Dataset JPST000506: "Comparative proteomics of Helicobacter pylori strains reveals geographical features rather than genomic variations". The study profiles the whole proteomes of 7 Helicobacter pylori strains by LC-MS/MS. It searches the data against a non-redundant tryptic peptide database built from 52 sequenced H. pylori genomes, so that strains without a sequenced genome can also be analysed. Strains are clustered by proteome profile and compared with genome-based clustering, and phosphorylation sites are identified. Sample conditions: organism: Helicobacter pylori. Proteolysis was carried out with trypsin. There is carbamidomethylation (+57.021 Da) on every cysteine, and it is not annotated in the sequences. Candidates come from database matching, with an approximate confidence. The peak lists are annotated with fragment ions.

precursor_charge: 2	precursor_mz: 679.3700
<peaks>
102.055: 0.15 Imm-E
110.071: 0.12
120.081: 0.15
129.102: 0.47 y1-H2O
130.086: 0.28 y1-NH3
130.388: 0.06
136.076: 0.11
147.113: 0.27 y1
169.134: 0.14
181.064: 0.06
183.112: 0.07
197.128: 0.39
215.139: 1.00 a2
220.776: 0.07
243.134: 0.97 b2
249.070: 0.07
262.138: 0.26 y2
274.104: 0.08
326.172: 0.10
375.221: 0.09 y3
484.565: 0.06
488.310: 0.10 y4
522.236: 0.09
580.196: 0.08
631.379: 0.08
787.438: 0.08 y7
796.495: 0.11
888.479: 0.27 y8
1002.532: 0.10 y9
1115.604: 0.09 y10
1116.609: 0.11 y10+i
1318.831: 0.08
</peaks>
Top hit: LELNTNNALIDK
Match confidence: very strong
Next best: none
Chemical formula: C58H100N16O21
Monoisotopic mass: 1356.7249 Da
Precursor error: +0.4 ppm
Explained intensity: 69%
Bond coverage: 8 of 11
Observed mass: 1356.725 Da
Stretches of unproven order: L1-E2, N6-A8